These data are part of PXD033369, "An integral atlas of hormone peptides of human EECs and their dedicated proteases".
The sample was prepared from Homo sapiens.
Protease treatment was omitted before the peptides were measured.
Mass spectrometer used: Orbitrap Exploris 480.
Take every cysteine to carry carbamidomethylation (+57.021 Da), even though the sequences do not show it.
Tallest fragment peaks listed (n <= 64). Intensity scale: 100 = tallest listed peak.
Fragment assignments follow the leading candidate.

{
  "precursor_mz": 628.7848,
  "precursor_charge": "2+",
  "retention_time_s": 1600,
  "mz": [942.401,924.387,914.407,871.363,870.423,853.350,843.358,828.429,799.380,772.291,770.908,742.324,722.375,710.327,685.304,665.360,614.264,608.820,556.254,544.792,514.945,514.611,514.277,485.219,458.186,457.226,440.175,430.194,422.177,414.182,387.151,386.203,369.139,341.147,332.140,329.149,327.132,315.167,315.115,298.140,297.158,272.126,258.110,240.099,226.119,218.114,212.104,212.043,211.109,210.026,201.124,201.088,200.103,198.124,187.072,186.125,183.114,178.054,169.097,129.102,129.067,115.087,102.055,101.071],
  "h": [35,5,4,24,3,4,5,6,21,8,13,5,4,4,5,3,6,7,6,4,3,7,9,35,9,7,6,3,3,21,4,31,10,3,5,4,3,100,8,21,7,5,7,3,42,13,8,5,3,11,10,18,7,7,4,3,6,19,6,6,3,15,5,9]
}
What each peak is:
| m/z | ion |
|---|---|
| 218.114 | y2 +QA |
| 315.167 | y3 +P |
| 386.203 | y4 +A |
| 799.380 | y8 |
| 870.423 | y9 +A |
| 187.072 | b2 +EG |
| 258.110 | b3 +A |
| 387.151 | b4 +E |
| 458.186 | b5 +A |
| 772.291 | b8 +PCG |
| 871.363 | b9 +V |
| 942.401 | b10 +A |
| 200.103 | y2-H2O |
| 201.088 | y2-NH3 |
| 297.158 | y3-H2O |
| 298.140 | y3-NH3 |
| 685.304 | y7-NH3 |
| 240.099 | b3-H2O |
| 369.139 | b4-H2O |
| 440.175 | b5-H2O |
| 853.350 | b9-H2O |
| 924.387 | b10-H2O |
| 102.055 | a1 |
| 430.194 | a5 |
| 914.407 | a10 |
| 129.067 | internal GA |
| 169.097 | internal AP |
| 198.124 | internal PQ-CO |
| 226.119 | internal PQ |
| 272.126 | internal AEA |
| 315.115 | internal PCG |
| 329.149 | internal GAEA |
| 414.182 | internal PCGV |
| 485.219 | internal PCGVA |
| 101.071 | imm Q |
Candidate: EGAEAPCGVAPQA, probability 0.99
PTMs: only the fixed ones; Formula: C51H81N15O20S; Precursor error: +3.8 ppm; Backbone bonds with an ion: 8 of 12; Source protein: Prostasin (PRSS8, Q16651); Position in protein: 31-43; Protein's organism: Homo sapiens; Residues the ladder does not order: E1-G2, P6-G8, Q12-A13